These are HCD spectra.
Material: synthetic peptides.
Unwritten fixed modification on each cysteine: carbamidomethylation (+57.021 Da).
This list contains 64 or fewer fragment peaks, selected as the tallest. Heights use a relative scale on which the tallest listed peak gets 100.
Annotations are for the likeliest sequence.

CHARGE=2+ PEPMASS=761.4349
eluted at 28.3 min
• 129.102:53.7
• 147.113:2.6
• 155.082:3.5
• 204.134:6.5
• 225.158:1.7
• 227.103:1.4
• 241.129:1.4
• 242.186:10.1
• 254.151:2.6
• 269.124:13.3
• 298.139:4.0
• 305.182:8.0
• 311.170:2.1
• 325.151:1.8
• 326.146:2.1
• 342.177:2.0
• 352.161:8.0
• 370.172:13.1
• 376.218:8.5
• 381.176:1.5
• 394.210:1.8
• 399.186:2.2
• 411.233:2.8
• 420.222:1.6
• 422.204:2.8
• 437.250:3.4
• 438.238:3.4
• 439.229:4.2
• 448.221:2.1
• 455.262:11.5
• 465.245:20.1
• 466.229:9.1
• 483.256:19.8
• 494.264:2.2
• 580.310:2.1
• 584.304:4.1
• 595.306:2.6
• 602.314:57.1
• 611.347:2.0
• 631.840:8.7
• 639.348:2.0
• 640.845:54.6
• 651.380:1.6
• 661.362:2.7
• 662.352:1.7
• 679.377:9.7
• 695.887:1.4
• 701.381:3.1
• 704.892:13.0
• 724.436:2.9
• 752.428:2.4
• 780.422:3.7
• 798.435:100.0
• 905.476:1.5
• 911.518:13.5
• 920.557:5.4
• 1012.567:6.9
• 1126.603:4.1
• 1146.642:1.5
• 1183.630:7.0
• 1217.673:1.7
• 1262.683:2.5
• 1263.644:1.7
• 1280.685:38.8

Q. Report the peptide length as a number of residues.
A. Peptide length = 15 residues.

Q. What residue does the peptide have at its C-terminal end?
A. Lysine, K.

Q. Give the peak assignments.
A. 129.102 y1-H2O | 147.113 y1 | 155.082 internal PG | 204.134 y2 | 225.158 b2-NH3 | 227.103 internal PE | 242.186 b2 | 269.124 internal PGN | 298.139 internal PEA | 305.182 y3 | 370.172 internal PGNT | 376.218 y4 | 399.186 internal PEAT | 483.256 internal PGNTL | 494.264 internal PVPEA | 580.310 internal PGNTLP | 584.304 y6-H2O | 595.306 internal PVPEAT | 602.314 y6 | 611.347 b6 | 631.840 y13-H2O²⁺ | 640.845 y13²⁺ | 679.377 b14-H2O²⁺ | 695.887 y14-H2O²⁺ | 701.381 y7 | 704.892 y14²⁺ | 724.436 b7 | 752.428 parent-H2O²⁺ | 780.422 y8-H2O | 798.435 y8 | 911.518 y9 | 920.557 b9 | 1012.567 y10 | 1126.603 y11 | 1146.642 b11 | 1183.630 y12 | 1262.683 y13-H2O | 1280.685 y13

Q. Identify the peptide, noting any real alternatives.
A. LKPGNTLPVPEATGK - confident, 99%

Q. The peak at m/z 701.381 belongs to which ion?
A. The ion at m/z 701.381 is y7, corresponding to the last 7 residues (VPEATGK), charge 1+.

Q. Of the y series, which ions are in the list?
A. y1, y2, y3, y4, y6, y7, y8, y9, y10, y11, y12, y13 and y14.

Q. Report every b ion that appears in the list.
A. b2, b6, b7, b9 and b11.

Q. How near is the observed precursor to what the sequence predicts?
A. Taking 761.4354 as the calculated m/z, the error equals -0.7 ppm.